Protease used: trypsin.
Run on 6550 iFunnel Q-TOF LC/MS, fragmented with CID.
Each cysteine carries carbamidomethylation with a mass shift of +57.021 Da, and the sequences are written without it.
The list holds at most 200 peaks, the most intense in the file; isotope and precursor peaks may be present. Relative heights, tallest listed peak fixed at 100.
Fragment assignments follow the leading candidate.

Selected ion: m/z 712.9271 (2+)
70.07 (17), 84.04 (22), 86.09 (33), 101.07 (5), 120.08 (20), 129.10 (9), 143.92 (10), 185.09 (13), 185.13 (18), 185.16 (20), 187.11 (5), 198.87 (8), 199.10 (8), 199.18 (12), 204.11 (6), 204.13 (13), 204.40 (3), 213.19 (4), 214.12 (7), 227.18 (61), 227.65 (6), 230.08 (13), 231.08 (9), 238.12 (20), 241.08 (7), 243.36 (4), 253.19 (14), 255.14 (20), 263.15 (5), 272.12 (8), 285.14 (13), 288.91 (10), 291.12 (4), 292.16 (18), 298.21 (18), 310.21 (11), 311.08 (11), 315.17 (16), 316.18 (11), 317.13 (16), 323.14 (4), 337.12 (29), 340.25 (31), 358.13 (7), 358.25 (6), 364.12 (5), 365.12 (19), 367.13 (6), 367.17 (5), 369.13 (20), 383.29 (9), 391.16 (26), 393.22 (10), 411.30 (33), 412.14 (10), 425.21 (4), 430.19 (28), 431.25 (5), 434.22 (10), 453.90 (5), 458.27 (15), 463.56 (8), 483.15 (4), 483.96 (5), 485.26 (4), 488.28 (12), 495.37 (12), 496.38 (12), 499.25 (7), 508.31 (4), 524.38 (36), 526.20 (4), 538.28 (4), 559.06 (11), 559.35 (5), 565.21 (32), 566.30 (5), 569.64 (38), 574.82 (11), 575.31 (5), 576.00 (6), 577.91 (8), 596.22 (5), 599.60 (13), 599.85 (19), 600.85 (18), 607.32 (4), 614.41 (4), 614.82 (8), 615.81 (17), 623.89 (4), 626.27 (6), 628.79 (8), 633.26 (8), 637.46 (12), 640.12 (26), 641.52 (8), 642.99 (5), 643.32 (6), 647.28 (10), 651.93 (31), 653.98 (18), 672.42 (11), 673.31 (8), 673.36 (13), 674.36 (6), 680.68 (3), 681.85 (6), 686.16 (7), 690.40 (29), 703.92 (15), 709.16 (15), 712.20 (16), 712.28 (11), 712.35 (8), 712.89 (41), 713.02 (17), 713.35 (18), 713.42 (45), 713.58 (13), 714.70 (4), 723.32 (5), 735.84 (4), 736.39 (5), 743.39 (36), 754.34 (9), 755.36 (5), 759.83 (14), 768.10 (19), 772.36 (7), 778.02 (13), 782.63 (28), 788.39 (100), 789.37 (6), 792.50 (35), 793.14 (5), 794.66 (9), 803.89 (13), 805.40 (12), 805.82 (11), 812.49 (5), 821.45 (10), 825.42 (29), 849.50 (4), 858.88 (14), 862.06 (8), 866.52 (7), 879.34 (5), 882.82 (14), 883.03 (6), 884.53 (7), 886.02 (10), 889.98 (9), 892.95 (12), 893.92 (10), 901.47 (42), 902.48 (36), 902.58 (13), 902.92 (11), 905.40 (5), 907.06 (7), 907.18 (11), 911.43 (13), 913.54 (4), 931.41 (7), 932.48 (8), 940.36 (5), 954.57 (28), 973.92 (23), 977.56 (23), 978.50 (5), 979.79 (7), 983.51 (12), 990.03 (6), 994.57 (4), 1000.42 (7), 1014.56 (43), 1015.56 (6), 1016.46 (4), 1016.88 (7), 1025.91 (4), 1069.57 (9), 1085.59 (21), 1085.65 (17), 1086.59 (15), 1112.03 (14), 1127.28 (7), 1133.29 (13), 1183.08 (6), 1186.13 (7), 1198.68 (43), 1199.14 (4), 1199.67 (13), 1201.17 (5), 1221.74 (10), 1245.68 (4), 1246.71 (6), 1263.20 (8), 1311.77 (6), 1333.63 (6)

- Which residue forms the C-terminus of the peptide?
  Lysine [K].

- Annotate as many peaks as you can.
  y6 (673.36), y7 +D (788.39), y8 +L (901.47), y9 +I (1014.56), y10 +A (1085.59), y11 +L (1198.68), y11++ (599.85), y12 +I (1311.77), b2 +LI (227.18), b3 +L (340.25), b4 +A (411.30), b5 +I (524.38), b6 +L (637.46), b11 (1221.74), y1-H2O (129.10), y2-NH3 (187.11), b8-NH3 (849.50), b9-NH3 (977.56), a2 (199.18), a5 (496.38), prec-H2O++ (703.92), int ILA (298.21), imm Q-NH3 (84.04), imm L/I (86.09), y6 13C (674.36), y8 13C (902.48), y9 13C (1015.56), y10 13C (1086.59)

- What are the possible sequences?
  LILAILDNQNLGK
Confidence: 0.99

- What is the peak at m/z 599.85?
  The ion y11++ gives the peak at m/z 599.85; it corresponds to the last 11 residues (LAILDNQNLGK), charge 2+.

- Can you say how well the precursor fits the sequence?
  The calculated m/z comes out at 712.9272, for an error of -0.2 ppm.

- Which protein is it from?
  SS18 N-terminal domain-containing protein (L484_023442, W9S2C4, Morus notabilis), residues 34 to 46.